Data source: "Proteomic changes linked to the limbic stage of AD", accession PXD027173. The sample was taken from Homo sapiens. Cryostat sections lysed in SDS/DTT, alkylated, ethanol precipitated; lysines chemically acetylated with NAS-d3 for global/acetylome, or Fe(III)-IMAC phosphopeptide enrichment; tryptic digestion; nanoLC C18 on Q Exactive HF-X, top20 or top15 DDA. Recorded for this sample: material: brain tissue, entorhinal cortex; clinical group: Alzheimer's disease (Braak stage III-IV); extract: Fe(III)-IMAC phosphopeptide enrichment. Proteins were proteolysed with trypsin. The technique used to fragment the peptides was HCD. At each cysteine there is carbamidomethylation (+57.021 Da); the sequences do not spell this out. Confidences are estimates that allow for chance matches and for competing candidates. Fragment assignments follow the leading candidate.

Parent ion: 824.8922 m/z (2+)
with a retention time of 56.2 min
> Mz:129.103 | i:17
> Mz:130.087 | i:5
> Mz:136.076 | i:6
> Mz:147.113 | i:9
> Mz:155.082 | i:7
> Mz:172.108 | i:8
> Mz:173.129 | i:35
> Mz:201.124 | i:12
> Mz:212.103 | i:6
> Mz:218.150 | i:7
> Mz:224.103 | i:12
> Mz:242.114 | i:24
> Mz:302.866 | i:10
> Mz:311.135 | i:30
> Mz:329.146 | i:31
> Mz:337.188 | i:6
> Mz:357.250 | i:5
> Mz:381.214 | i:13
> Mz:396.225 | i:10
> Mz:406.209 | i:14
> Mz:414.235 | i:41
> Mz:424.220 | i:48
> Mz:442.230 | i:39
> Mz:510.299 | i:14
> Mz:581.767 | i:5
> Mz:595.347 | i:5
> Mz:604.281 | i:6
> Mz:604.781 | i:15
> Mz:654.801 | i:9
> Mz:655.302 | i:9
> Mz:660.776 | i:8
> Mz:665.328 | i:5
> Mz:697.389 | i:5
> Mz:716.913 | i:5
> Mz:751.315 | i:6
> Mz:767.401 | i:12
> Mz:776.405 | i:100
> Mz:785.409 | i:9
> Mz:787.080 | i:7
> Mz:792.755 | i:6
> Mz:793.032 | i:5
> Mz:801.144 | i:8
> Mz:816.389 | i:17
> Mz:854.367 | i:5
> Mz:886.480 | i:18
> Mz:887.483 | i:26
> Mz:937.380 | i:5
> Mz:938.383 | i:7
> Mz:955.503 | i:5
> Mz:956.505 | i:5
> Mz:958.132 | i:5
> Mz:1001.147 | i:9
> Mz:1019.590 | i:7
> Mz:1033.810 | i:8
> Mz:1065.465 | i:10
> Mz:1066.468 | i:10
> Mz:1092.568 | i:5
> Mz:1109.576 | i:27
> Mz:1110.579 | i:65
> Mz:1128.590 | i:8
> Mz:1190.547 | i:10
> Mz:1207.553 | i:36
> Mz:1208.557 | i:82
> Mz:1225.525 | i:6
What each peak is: {"147.113": "y1 +K", "218.150": "y2 +A", "381.214": "y3 +Y", "595.347": "y5 +TI", "886.480": "y8 +PGH", "1207.553": "y11 +PGS(+79.97)", "604.281": "y11++", "155.082": "b2 +PG", "242.114": "b3 +S", "329.146": "b4 +S", "442.230": "b5 +I", "129.103": "y1-H2O", "130.087": "y1-NH3", "201.124": "y2-NH3", "955.503": "y9-H3PO4", "1109.576": "y11-H3PO4", "224.103": "b3-H2O", "311.135": "b4-H2O", "424.220": "b5-H2O", "665.328": "b8-H3PO4", "414.235": "a5", "136.076": "imm(Y)", "956.505": "y9-H3PO4 iso1"}
Suggested sequence: PGSSIPGS(+79.97)PGHTIYAK, confident
Mods: phosphorylation on S8; Chemical formula: C70H110N19O25P; Mass error: +2.5 ppm; Explained intensity: 40%; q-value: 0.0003; Source protein: Actin-binding LIM protein 1 (ABLIM1, O14639); Location: 360-375; Species: Homo sapiens; Precursor neutral mass: 1647.770 Da; Order not fixed by the main ion series: P1-G2, P6-S8, P9-H11, T12-I13